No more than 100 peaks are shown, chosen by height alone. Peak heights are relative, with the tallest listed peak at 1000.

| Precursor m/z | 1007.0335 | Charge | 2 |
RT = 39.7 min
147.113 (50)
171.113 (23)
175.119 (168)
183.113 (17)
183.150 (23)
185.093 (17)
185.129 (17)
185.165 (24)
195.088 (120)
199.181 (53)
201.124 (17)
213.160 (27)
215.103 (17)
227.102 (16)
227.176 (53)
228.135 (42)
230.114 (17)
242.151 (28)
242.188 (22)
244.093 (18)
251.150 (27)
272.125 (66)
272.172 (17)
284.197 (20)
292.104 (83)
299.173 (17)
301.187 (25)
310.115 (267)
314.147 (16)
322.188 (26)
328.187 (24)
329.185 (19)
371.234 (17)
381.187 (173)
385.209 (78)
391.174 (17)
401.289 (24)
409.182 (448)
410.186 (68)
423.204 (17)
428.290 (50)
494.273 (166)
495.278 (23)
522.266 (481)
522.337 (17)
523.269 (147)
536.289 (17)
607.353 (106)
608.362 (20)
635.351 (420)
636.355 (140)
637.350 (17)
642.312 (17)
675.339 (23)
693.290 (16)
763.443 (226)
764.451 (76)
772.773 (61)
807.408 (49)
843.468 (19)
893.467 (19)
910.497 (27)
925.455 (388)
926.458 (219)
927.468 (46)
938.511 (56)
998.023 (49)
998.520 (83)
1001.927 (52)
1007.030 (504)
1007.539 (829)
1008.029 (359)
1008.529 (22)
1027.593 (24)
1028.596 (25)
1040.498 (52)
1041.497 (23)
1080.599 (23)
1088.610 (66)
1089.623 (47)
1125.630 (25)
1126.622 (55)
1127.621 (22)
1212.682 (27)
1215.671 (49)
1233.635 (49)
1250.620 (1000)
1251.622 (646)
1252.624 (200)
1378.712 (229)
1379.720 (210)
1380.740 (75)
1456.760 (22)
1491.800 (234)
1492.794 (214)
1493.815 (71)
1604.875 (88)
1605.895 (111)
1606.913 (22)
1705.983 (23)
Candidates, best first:
#1 HGDVILKPLDGMGGTSIFR	0.99
Precursor error: +0.6 ppm
Share of listed intensity explained: 82%
Bond coverage: 10 of 18
Residues the ladder does not order: P8-D10, G11-I17
Annotation: 175.119 [y1], 322.188 [y2], 925.455 [y9], 1250.620 [y12], 1378.712 [y13], 1491.800 [y14], 1604.875 [y15], 938.511 [y18²⁺], 195.088 [b2], 310.115 [b3], 409.182 [b4], 522.266 [b5], 635.351 [b6], 763.443 [b7], 1088.610 [b10], 292.104 [b3-H2O], 391.174 [b4-H2O], 843.468 [b8-NH3], 536.289 [b10-NH3²⁺], 381.187 [a4], 494.273 [a5], 607.353 [a6], 998.023 [precursor-H2O²⁺], 998.520 [precursor-NH3²⁺], 1007.030 [precursor²⁺], 183.113 [internal SI-H2O], 185.165 [internal VI-CO], 199.181 [internal IL-CO], 201.124 [internal SI], 213.160 [internal VI], 215.103 [internal DV], 227.176 [internal IL], 242.188 [internal LK], 272.125 [internal GDV], 328.187 [internal DVI], 385.209 [internal GDVI], 410.186 [b4 isotope], 495.278 [a5 isotope], 523.269 [b5 isotope], 636.355 [b6 isotope], 764.451 [b7 isotope], 926.458 [y9 isotope], 927.468 [y9 2nd isotope], 1007.539 [precursor²⁺ isotope], 1089.623 [b10 isotope], 1251.622 [y12 isotope], 1252.624 [y12 2nd isotope], 1379.720 [y13 isotope], 1492.794 [y14 isotope]

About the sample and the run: The proteins were cleaved with trypsin. MS used: Q Exactive.